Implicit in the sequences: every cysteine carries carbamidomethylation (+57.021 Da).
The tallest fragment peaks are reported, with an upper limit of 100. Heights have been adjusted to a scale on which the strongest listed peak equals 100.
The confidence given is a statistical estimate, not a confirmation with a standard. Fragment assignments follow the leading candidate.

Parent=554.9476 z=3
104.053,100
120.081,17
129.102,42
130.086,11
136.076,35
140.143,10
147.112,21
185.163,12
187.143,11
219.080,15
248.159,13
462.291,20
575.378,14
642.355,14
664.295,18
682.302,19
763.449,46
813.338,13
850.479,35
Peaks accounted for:
147.112  y1+ +K
248.159  y2+ +T
462.291  y4+ +TL
575.378  y5+ +L
763.449  y7+ +ST
850.479  y8+ +S
682.302  b6+
813.338  b7+ +M
129.102  y1-H2O+
130.086  y1-NH3+
664.295  b6-H2O+
219.080  int. SM
104.053  imm. M
136.076  imm. Y
Rank 1: KDSTYSMSSTLTLTK, 0.99
Mods: none; Elemental formula: C70H119N17O27S; Precursor error: +1.7 ppm; Matched intensity: 86%; Bonds covered: 7 of 14; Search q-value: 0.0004

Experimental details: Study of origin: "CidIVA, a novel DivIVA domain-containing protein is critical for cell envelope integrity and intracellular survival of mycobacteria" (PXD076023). The study examines the function of DivIVA-domain proteins of Mycobacterium smegmatis, here the interaction partners of Msm5083 in lipid biogenesis. Anti-FLAG immunoprecipitates from a strain expressing 3XFLAG-tagged Msm5083 and from a control strain carrying the empty 3XFLAG vector, both grown 12 h, were compared in four biological replicates each. Conditions of this sample: organism: Mycobacterium smegmatis; material: cell lysate immunoprecipitate; treatment: anti-FLAG pull-down; time: 12 h growth. Proteins were proteolysed with trypsin. Instrument: orbitrap (fragmentation by HCD).